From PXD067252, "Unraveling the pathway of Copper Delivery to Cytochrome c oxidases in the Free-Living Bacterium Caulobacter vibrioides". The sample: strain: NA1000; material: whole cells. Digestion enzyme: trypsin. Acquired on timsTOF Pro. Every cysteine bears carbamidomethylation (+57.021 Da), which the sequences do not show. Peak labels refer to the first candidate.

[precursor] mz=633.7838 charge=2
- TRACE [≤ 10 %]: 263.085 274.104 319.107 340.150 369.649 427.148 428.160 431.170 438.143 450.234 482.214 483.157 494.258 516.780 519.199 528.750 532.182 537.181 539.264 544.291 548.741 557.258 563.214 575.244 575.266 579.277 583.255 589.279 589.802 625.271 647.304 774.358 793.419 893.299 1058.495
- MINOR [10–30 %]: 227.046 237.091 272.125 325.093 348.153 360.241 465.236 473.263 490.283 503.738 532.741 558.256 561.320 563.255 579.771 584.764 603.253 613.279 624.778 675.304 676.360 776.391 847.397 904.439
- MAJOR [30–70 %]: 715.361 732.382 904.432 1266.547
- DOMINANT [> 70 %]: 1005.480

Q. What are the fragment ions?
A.
int. TGD	274.104
int. CTG	319.107
y4	490.283
y5-17	544.291
y5	561.320
y11^2+	583.255
parent-18^2+	624.778
parent-17^2+	625.271
y7-17	715.361
y7	732.382
y9	904.432
y10	1005.480

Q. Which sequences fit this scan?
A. TCTGDGNAMALR - 0.99

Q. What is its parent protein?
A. Succinate dehydrogenase flavoprotein subunit (CCNA_03642, A0A0H3CCQ9), residues 219 to 230.

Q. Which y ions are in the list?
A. y4, y5, y7, y9, y10 and y11.

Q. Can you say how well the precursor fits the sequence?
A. Calculated m/z 633.7819 implies an error of +3.0 ppm.

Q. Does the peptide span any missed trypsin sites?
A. Missed sites: 0.